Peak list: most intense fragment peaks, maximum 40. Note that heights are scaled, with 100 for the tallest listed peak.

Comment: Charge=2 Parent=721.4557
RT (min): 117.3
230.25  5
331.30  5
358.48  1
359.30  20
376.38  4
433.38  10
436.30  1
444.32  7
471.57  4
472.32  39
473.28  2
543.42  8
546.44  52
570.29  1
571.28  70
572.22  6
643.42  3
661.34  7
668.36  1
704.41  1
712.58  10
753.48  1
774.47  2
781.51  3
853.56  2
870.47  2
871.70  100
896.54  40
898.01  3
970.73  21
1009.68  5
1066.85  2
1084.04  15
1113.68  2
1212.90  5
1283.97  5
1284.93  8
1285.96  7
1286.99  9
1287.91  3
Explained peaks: y1 +K[TMT6plex] (376.38), y2 +G (433.38), y3 +I (546.44), y4 +D (661.34), y5 +L (774.47), y6 +P (871.70), y7 +V (970.73), b1 +[TMT6plex]-E (359.30), b2 +I (472.32), b3 +V (571.28), b5 +PL (781.51), b6 +D (896.54), b7 +I (1009.68), y4-H2O (643.42), y6-H2O (853.56), a2 (444.32), a3 (543.42), parent-H2O++ (712.58), b2 iso1 (473.28), b3 iso1 (572.22)
Best hit: [TMT6plex]-EIVPLDIGK[TMT6plex]
P(correct): 0.99
Also possible: none close
Modifications: a TMT 6/10/11-plex tag on the N-terminus and a TMT 6/10/11-plex tag on K9 | Formula: C61[13C]8H118N12[15N]2O18 | Monoisotopic mass: 1440.8958 Da | Explained intensity: 84% | Bond coverage: 8 of 8 | Source protein: Dynein heavy chain, cytoplasmic (PAPYR_1884, A0ABQ8UVI2) | Protein positions: 4947-4955 | Neutral mass: 1440.897 Da

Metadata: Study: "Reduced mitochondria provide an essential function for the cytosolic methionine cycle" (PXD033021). The material is from Paratrimastix pyriformis. The digest was prepared with trypsin. MS2 spectra: CID, acquired on Orbitrap Fusion. Low-resolution MS/MS; allow 0.5 m/z on fragment masses.